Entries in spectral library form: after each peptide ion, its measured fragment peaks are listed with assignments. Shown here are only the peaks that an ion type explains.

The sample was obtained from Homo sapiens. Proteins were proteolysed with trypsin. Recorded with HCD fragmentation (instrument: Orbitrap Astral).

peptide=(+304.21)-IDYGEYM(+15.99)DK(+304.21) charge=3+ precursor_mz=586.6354
136.075 999 Y immonium
305.215 167 intact tag
390.303 70 a1
418.298 231 b1
426.131 123 internal YM(+15.99)D
451.320 499 y1
533.324 342 b2
566.348 495 y2
649.385 255 y3-64
668.391 109 a3
696.389 153 b3
713.380 76 y3
753.411 239 b4
812.448 42 y4-64
854.462 57 a5
882.446 391 b5
1045.512 60 b6
Confidence in the match: 99%